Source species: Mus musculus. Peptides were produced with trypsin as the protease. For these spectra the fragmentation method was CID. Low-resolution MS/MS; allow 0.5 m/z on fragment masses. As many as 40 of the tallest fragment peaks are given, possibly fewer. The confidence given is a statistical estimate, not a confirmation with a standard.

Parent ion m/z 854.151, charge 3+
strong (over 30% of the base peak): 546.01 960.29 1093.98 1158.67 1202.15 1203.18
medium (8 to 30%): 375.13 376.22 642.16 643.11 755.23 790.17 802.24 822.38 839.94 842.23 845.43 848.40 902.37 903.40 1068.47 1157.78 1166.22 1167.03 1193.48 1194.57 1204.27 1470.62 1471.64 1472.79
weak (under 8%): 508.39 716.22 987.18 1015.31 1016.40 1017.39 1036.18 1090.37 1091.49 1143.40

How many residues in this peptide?
It contains 19 residues.

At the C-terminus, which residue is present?
Arginine, R.

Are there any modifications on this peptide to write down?
Yes, this peptide has a TMT 6/10/11-plex tag on the N-terminus and a TMT 6/10/11-plex tag on K14.

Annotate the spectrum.
375.13  y_3
1090.37  y_8
546.01  y_8++
960.29  y_15++
1017.39  y_16++
1068.47  y_17++
642.16  b_4
755.23  b_5
902.37  b_6
1015.31  b_7
1143.40  b_8
1470.62  b_11
1036.18  b_15++
1093.98  b_16++
1157.78  b_17++
1193.48  b_18++

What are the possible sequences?
[+229.1629]-PVTDLFLQLVDSGK[+229.1629]VDEAR
Confidence: 99%

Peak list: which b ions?
b4, b5, b6, b7, b8, b11, b15, b16, b17 and b18.

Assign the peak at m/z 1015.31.
m/z: 1015.31 | Ion: b_7 | Description: the first 7 residues (PVTDLFL), charge 1+

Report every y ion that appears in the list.
y3, y8, y15, y16 and y17.

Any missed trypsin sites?
1 found, after K14.